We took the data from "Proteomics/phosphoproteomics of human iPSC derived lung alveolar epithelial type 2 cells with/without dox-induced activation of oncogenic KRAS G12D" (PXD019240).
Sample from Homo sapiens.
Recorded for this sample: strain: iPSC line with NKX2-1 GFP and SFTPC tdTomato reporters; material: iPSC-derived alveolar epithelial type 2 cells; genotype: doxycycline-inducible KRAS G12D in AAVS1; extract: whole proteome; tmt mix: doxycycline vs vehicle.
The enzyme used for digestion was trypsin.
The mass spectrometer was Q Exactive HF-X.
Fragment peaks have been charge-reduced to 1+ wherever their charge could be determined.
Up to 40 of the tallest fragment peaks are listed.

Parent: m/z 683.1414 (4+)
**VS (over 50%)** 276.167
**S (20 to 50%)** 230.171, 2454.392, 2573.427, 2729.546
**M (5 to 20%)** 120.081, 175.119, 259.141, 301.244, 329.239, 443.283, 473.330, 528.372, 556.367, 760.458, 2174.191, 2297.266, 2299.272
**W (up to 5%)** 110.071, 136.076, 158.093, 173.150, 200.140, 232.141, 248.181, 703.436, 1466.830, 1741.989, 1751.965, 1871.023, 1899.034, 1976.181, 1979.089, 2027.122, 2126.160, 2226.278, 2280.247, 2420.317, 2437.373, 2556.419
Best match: [TMT6plex]-VNIFGVESGK[TMT6plex]K[TMT6plex]EYSLDTR
Confidence in the match: confident
Mods: a TMT 6/10/11-plex tag on the N-terminus, a TMT 6/10/11-plex tag on K10 and a TMT 6/10/11-plex tag on K11
Mass error: -0.1 ppm
Intensity explained: 77%
Cleavages seen: 11 of 17
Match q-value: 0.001
Protein match: Superkiller complex protein 8 (SKIC8, Q9GZS3)
Protein positions: 130-147
Taxon: Homo sapiens
Order not shown by the fragments: S8-E12, Y13-S14, L15-D16
Peak labels:
120.081	Imm-F
136.076	Imm-Y
158.093	y1-17
175.119	y1
230.171	whole tag
259.141	y2-17
276.167	y2
301.244	a1
329.239	b1
443.283	b2
528.372	a3
556.367	b3
703.436	b4
760.458	b5
1741.989	y11
1871.023	y12
1976.181	b12
2027.122	y14
2174.191	y15
2226.278	b14
2437.373	b16-17
2454.392	b16
2729.546	p